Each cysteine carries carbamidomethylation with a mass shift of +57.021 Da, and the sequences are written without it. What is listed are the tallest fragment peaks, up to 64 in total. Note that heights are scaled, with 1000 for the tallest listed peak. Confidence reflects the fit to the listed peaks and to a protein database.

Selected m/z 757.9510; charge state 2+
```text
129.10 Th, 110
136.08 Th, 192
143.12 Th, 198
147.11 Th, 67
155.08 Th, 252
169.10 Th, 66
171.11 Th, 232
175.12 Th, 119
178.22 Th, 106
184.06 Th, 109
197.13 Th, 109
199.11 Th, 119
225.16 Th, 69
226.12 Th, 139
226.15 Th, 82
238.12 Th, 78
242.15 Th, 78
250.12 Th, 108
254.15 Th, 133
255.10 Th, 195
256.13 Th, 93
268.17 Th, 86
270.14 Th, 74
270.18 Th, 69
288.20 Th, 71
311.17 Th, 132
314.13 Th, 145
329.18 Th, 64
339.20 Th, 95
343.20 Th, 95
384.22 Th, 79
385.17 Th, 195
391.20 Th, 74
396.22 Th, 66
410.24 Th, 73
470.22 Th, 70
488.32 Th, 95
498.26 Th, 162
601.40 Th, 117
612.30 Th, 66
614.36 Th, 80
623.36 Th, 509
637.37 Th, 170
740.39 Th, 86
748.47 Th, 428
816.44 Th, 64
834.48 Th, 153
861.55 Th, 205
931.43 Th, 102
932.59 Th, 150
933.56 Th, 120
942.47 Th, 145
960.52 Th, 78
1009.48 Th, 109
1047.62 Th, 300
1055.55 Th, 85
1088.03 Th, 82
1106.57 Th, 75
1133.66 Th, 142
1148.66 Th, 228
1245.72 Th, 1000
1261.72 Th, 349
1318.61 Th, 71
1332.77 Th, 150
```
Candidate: GLVPTN(+0.98)AIFITVLR
Confidence: confident, 99%
PTMs: deamidation on N6 | Elemental formula: C71H119N17O19 | Monoisotopic mass: 1513.8868 Da | Error: +0.4 ppm | Explained intensity: 48% | Precursor neutral mass: 1513.887 Da
Annotated peaks: 143.12 = a(2), 171.11 = b(2), 175.12 = y(1), 197.13 = internal VP, 199.11 = internal PT, 270.18 = b(3), 288.20 = y(2), 314.13 = internal PTN(+0.98), 385.17 = internal PTN(+0.98)A, 488.32 = y(4), 498.26 = internal PTN(+0.98)AI, 601.40 = y(5), 614.36 = y(11)-H2O++, 623.36 = y(11)++, 748.47 = y(6), 861.55 = y(7), 932.59 = y(8), 1047.62 = y(9), 1148.66 = y(10), 1245.72 = y(11)

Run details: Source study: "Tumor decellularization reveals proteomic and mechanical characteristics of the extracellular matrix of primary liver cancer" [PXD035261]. Organism(s): Homo sapiens. Proteins were proteolysed with trypsin. The fragmentation method was HCD, and the measurements were made on Orbitrap Fusion Lumos.